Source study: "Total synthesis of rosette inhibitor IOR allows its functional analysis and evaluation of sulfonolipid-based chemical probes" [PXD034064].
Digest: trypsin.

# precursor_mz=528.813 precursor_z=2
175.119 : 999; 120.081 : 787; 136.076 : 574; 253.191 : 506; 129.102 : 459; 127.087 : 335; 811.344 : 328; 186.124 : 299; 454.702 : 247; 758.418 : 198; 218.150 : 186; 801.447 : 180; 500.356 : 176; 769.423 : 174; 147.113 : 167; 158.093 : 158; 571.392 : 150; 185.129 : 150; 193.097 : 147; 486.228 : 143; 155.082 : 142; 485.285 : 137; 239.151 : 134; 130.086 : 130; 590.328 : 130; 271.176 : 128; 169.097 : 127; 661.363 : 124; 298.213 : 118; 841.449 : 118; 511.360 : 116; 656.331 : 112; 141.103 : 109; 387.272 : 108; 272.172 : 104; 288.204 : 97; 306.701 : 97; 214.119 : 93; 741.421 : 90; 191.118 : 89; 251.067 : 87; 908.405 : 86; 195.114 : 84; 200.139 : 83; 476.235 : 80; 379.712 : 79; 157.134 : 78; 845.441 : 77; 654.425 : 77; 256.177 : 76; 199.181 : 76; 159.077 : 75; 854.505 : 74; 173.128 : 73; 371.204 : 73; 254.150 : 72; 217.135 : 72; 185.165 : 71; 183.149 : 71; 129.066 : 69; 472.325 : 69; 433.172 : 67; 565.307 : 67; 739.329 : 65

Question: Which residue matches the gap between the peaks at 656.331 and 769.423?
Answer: Delta = 113.092; match: leucine or isoleucine (L/I) (residue mass 113.084).

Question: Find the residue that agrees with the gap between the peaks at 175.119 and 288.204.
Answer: The observed gap, 113.085, agrees with the residue mass of leucine or isoleucine (L/I), 113.084.

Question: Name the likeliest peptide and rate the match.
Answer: VRDDVALLR
Confidence: almost certain, 99%

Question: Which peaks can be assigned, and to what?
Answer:
ion	m/z
y1	175.12
y2	288.20
y4	472.33
y5	571.39
y7	801.45
b2	256.18
b3	371.20
b4	486.23
b6	656.33
b7	769.42
y1-NH3	158.09
y2-NH3	271.18
b2-NH3	239.15
a7	741.42
internal ALL	298.21

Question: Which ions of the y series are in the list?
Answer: y1, y2, y4, y5 and y7.

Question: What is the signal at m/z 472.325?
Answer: m/z 472.325 represents y4, namely the last 4 residues (ALLR), charge 1+.

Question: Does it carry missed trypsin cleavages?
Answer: 1 left uncut: after R2.

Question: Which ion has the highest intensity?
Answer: The signal at m/z 175.119 corresponds to y1, namely the last residue (R), charge 1+.